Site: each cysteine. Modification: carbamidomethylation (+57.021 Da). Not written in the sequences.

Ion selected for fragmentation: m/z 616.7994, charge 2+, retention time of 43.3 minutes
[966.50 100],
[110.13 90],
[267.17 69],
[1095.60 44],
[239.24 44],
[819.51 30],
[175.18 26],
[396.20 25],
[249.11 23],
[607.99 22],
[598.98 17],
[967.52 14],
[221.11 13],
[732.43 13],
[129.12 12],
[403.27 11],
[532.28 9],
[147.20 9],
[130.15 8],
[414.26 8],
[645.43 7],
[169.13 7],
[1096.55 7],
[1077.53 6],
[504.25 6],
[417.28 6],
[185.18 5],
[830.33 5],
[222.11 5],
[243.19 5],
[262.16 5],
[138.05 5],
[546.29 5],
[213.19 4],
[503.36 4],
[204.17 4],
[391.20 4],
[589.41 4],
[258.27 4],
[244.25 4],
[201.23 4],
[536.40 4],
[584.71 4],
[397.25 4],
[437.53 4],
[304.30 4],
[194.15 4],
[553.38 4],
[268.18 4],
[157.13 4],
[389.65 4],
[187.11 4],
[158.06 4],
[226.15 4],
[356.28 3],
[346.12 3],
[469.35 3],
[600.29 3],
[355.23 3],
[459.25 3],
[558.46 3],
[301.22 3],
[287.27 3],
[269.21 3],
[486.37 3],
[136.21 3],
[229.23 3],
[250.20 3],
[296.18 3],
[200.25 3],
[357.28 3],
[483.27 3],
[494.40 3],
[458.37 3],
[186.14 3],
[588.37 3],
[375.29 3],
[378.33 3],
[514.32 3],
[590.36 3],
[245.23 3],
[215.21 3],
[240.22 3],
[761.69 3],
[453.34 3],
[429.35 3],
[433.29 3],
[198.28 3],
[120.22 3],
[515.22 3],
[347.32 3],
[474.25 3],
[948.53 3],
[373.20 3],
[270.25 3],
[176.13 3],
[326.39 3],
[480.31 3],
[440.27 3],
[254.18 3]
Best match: HEFSSIEVER
Conf.: high, 99%
Modified residues: none
Calculated mass: 1231.5833 Da
Precursor mass error: +0.8 ppm
Share of listed intensity explained: 55%
Backbone bonds with an ion: 9 of 9
Stretches of unproven order: none
Identified fragments: y1 (175.18), y2 (304.30), y3 (403.27), y4 (532.28), y5 (645.43), y6 (732.43), y7 (819.51), y8 (966.50), y9 (1095.60), b2 (267.17), b3 (414.26), b5 (588.37), b7 (830.33), y1-18 (157.13), y4-18 (514.32), y8-18 (948.53), y9-18 (1077.53), b2-18 (249.11), b3-18 (396.20), b4-18 (483.27), a2 (239.24), prec-18^2+ (607.99), imm F (120.22), y8 isotope (967.52), y9 isotope (1096.55)

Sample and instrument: Experimental condition: organism: Salmonella enterica serovar Typhimurium; material: cells; medium: M9CA medium with glucose. The proteins were cleaved with trypsin. Instrument | Orbitrap Fusion Lumos. Fragment tolerance: 0.5 m/z.